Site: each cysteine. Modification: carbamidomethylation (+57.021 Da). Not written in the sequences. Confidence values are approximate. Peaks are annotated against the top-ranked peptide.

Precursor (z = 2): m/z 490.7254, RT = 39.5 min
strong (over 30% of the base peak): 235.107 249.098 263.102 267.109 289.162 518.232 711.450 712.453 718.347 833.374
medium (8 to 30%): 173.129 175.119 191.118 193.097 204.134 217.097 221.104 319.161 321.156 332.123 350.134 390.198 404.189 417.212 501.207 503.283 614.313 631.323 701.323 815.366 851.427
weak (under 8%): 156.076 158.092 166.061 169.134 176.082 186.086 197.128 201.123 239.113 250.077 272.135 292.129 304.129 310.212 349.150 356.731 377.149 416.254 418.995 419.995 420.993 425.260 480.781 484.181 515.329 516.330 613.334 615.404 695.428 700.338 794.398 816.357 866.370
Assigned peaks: y1 +R at 175.119, y2 +N at 289.162, y3 +D at 404.189, y4 +N at 518.232, y6 +SL at 718.347, y7 +D at 833.374, b2 +FD at 263.102, b3 +S at 350.134, y1-NH3 at 158.092, y2-NH3 at 272.135, y4-NH3 at 501.207, y6-H2O at 700.338, y6-NH3 at 701.323, y7-H2O at 815.366, b3-H2O at 332.123, a2 at 235.107, int. SL-CO at 173.129, int. SL at 201.123
Best match: FDSLNDNR
Confidence in the match: almost certain, 99%
Alternatives: none close
PTMs: none | Chemical formula: C40H61N13O16 | Theoretical neutral mass: 979.4359 Da | Matched intensity: 46% | Cleavages seen: 7 of 7 | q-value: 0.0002 | Organism: Aquifex aeolicus | Termini: one end was not made by the enzyme

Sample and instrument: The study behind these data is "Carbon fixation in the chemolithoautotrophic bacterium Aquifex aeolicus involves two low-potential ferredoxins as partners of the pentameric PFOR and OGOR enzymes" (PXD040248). Source organism: Aquifex aeolicus. Proteins were cut into peptides with trypsin. Measured on Q Exactive (HCD).